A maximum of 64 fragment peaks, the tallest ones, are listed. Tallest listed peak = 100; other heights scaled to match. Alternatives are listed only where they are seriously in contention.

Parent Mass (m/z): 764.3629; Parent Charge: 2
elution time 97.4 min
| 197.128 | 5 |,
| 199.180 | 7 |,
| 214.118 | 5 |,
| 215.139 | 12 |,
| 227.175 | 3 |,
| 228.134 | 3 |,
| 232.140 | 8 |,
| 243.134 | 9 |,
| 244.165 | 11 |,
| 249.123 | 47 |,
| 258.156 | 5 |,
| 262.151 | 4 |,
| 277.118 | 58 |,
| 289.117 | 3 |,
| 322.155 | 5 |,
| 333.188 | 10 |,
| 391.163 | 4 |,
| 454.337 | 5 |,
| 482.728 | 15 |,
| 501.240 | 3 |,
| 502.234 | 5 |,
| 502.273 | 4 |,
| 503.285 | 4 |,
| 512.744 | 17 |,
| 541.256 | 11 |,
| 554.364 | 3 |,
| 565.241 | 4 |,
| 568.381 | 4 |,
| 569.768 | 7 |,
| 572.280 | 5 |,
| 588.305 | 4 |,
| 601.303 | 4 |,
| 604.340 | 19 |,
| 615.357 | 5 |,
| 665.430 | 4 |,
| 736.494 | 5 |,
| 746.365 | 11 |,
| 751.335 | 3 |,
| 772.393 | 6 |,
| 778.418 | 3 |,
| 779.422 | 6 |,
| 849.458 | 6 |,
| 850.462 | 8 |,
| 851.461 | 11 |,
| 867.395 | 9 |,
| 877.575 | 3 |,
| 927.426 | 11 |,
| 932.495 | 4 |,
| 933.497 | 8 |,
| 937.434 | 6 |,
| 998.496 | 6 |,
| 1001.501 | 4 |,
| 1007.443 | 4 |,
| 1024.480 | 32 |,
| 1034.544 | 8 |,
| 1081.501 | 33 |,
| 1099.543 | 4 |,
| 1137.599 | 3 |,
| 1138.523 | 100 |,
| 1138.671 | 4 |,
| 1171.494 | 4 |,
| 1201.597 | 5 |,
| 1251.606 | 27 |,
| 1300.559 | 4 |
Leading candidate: IDFSQTSLAGADM(+15.99)R, about even; alternatively IDFQSTSLAGADM(+15.99)R, less likely
Observed mass: 1526.711 Da
Annotation (first sequence):
258.156	y2-CH4SO
322.155	y2
501.240	y5-CH4SO
565.241	y5
572.280	y6-CH4SO
772.393	y8-CH4SO
937.434	y9
1001.501	y10-CH4SO
Likely also present: LENATM(+15.99)AYLGQAAR, 2+, precursor 762.87. Ions: b2 243.134, y5 502.273, y6 615.357, y7 778.418, y8 849.458

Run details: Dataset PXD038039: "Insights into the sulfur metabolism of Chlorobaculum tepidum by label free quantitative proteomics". Organism of origin: Chlorobaculum tepidum TLS. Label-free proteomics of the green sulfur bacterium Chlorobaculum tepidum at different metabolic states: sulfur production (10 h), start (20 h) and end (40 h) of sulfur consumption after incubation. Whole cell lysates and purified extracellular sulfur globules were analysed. The peptides result from digestion with trypsin. Fragmented using HCD.